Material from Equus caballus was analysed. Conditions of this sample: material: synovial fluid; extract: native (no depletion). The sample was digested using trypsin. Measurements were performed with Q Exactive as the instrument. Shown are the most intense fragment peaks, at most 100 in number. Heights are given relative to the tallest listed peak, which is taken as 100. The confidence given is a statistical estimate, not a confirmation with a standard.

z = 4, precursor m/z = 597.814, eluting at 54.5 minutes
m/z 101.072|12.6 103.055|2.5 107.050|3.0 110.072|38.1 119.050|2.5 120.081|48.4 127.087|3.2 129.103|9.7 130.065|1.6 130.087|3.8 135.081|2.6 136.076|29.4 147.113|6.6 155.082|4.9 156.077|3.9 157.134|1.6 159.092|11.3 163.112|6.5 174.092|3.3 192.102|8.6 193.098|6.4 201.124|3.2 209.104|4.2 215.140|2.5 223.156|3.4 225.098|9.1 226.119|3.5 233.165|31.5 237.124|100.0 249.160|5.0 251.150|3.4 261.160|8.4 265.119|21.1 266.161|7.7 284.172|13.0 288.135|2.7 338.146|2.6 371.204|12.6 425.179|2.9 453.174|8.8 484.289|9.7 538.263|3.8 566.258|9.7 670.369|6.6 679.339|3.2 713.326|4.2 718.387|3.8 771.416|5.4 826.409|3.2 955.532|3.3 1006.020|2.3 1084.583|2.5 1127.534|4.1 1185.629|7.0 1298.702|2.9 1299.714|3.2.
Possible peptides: {"TYIFIDEAHITEALTWLSHK": "very strong, 99%"}
Modified residues: none; Molecular formula: C112H166N26O32; Theoretical neutral mass: 2387.2161 Da; Cleavages seen: 13 of 19; Protein: Alpha-2-macroglobulin (A2M, F6RI47); Residues: 1057-1076; Precursor neutral mass: 2387.227 Da; Residues whose order the peaks leave open: T1-Y2, F4-A8, A13-L14
Assignments:
- imm(H), 110.072
- imm(F), 120.081
- y1-H2O+, 129.103
- y1-NH3+, 130.087
- imm(Y), 136.076
- y1+, 147.113
- imm(W), 159.092
- int. LS, 201.124
- int. AH, 209.104
- int. IT, 215.140
- int. HI-CO, 223.156
- int. SH, 225.098
- int. IF-CO, 233.165
- a2+, 237.124
- int. HI, 251.150
- int. IF, 261.160
- b2+, 265.119
- y2-H2O+, 266.161
- y2+, 284.172
- int. TW, 288.135
- int. EAH, 338.146
- y3+, 371.204
- int. DEAH, 453.174
- y4+, 484.289
- y5+, 670.369
- y12++, 718.387
- y6+, 771.416
- y8+, 955.532
- y17++, 1006.020
- y9+, 1084.583
- y10+, 1185.629
- y11+, 1298.702
- y11+ 13C, 1299.714